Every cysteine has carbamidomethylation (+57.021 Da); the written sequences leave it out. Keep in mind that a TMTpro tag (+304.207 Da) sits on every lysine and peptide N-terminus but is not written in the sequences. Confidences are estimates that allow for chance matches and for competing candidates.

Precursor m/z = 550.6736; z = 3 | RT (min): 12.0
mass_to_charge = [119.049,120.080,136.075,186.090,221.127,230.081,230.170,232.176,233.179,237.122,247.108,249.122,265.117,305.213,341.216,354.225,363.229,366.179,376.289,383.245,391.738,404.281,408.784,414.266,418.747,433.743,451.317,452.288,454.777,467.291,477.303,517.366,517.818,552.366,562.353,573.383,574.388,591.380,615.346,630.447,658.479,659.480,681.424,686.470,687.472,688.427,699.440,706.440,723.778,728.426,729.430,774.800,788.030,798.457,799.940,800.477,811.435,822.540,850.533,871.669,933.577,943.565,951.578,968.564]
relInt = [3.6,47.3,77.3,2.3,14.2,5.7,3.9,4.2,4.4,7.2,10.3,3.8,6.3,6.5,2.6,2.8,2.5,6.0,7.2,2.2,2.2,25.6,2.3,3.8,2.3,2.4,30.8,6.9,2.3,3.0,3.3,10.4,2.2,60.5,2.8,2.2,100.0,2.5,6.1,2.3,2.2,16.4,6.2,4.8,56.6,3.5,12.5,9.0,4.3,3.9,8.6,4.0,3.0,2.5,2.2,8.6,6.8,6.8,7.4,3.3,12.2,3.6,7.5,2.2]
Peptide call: VLGIYTFTK, probability 0.99
Modifications: only the fixed ones | Molecular formula: C67[13C]14H130N12[15N]4O19 | Precursor mass error: -3.6 ppm | Share of listed intensity explained: 79% | Backbone bonds with an ion: 8 of 8 | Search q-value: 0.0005 | Organism: Homo sapiens | Observed mass: 1648.999 Da
Assigned peaks:
- 120.080: Imm-F
- 136.075: Imm-Y
- 221.127: int(TF-CO)
- 237.122: int(YT-CO)
- 247.108: int(YT-H2O)
- 249.122: int(TF)
- 265.117: int(YT)
- 305.213: whole tag
- 341.216: y(3)-H2O 2+
- 376.289: a(1)
- 391.738: y(4)-H2O 2+
- 404.281: b(1)
- 451.317: y(1)
- 517.366: b(2)
- 552.366: y(2)
- 574.388: b(3)
- 659.480: a(4)
- 681.424: y(3)-H2O
- 687.472: b(4)
- 699.440: y(3)
- 800.477: y(4)
- 822.540: a(5)
- 850.533: b(5)
- 933.577: b(6)-H2O
- 951.578: b(6)

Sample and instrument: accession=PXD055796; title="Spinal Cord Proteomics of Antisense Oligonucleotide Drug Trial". The origin of the sample is Homo sapiens. Post-mortem spinal cord tissue from C9orf72 ALS patients treated with the antisense oligonucleotide BIIB078, untreated C9orf72 ALS cases and controls was profiled by global proteomics to assess target engagement and proteome changes. Samples were TMT-multiplexed in two batches, each fractionated offline by high-pH reversed-phase chromatography. Sample details: run type: fraction series; material: spinal cord tissue; extract: high-pH reversed-phase peptide fraction; fraction: 49. Digested with trypsin. Fragmentation by HCD; spectra measured on Orbitrap Astral.